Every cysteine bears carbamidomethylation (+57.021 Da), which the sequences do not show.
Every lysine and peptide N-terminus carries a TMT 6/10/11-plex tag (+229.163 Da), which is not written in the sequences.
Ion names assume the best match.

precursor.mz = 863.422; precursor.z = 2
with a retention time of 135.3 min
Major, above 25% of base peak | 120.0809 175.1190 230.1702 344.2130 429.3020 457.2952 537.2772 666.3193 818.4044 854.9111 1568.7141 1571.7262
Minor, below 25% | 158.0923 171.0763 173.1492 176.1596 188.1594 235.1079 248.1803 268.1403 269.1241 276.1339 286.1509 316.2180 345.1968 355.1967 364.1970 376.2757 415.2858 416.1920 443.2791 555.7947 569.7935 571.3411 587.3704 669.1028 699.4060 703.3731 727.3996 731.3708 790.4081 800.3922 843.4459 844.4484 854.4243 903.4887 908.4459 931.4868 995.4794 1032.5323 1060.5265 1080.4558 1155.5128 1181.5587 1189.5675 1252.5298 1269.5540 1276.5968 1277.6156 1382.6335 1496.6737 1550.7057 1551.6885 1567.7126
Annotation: 175.1190 is y1+, 537.2772 is y4+, 666.3193 is y5+, 908.4459 is y7+, 995.4794 is y8+, 1155.5128 is y9+, 1269.5540 is y10+, 1382.6335 is y11+, 344.2130 is b1+, 457.2952 is b2+, 571.3411 is b3+, 731.3708 is b4+, 818.4044 is b5+, 931.4868 is b6+, 1060.5265 is b7+, 1189.5675 is b8+, 1276.5968 is b9+, 158.0923 is y1-NH3+, 286.1509 is y2-NH3+, 1252.5298 is y10-NH3+, 800.3922 is b5-H2O+, 316.2180 is a1+, 429.3020 is a2+, 703.3731 is a4+, 790.4081 is a5+, 903.4887 is a6+, 1032.5323 is a7+, 854.4243 is precursor-H2O++, 854.9111 is precursor-NH3++, 235.1079 is int. SF, 276.1339 is int. FQ, 120.0809 is imm F, 230.1702 is tag ion
Top hit: NINCSIEESFQR (prob. 99%)
Elemental formula: C69[13C]4H117N20[15N]O25S; Calculated mass: 1724.8355 Da; Bond coverage: 10 of 11; Neutral mass: 1724.829 Da; Order taken from the database: F10-Q11

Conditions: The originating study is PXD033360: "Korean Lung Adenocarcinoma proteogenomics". Sample source (organism): Homo sapiens. Digest: trypsin. Fragment spectra were generated by HCD and measured on Q Exactive.